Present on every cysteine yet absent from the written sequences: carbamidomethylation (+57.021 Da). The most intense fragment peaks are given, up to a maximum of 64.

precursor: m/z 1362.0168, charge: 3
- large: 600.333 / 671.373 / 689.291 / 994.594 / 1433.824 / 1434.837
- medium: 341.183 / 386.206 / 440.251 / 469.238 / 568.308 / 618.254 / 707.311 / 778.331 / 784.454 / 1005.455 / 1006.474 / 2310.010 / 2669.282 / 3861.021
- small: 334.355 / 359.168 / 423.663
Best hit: (pyro)-QYYPTAAQVYGEGVEVLVQEEDAQPLTQPIIAPVEQK, probability 0.60
Neutral mass: 4083.029 Da
Fragment matches:
| m/z | ion |
|---|---|
| 994.594 | y9+ |
| 600.333 | y5+ |
| 671.373 | y6+ |
| 1434.837 | y13+ 13C |
| 1433.824 | y13+ |
| 689.291 | b6-H2O+ |
| 469.238 | PTAAQ internal |
| 1005.455 | b9+ |
| 618.254 | b5-H2O+ |
| 778.331 | b7+ |
| 568.308 | PTAAQV internal |
| 784.454 | y7+ |
| 707.311 | b6+ |
| 440.251 | QPLT internal |
| 341.183 | PTAA internal |
| 386.206 | y3-H2O+ |

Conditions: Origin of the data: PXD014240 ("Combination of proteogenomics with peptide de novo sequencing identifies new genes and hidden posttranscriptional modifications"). Source species: Sordaria macrospora. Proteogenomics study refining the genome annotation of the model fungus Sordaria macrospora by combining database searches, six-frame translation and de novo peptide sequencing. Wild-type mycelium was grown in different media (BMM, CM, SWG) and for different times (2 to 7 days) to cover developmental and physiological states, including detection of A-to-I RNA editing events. Sample details: strain: R19027 (wild type); genotype: wild type; genome: PRJNA391581; material: mycelium; time: 7 days; medium: BMM liquid medium; method: trypsin digestion, pH 8. The digestion used trypsin.